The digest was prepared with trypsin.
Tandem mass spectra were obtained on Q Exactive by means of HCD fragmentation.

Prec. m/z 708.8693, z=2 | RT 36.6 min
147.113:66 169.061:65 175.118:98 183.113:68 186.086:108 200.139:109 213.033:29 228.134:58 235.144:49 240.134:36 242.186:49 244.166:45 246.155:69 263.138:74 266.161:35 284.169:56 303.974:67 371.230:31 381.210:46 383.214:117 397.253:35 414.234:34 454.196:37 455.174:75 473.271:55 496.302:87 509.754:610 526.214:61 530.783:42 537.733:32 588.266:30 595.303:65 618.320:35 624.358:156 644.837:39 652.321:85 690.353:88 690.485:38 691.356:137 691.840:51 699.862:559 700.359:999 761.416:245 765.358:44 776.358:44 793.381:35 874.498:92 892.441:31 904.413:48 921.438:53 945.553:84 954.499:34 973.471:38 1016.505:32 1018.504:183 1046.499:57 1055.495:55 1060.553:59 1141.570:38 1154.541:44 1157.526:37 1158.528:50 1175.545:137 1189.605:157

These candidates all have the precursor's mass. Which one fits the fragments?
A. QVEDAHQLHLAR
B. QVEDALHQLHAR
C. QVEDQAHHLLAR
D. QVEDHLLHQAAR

It's B: QVEDALHQLHAR. Number of matched b and y ions: 13 for A, 17 for B, 10 for C and 10 for D.

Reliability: very strong
Assigned peaks: 175.118 [y1], 246.155 [y2], 383.214 [y3], 496.302 [y4], 624.358 [y5], 761.416 [y6], 381.210 [y6^2], 874.498 [y7], 473.271 [y8^2], 1060.553 [y9], 530.783 [y9^2], 1189.605 [y10], 595.303 [y10^2], 644.837 [y11^2], 228.134 [b2], 793.381 [b7], 921.438 [b8], 454.196 [b4-H2O], 455.174 [b4-NH3], 526.214 [b5-NH3], 776.358 [b7-NH3], 904.413 [b8-NH3], 1016.505 [b9-H2O], 1154.541 [b10-NH3], 200.139 [a2], 699.862 [prec-H2O^2], 700.359 [prec-NH3^2]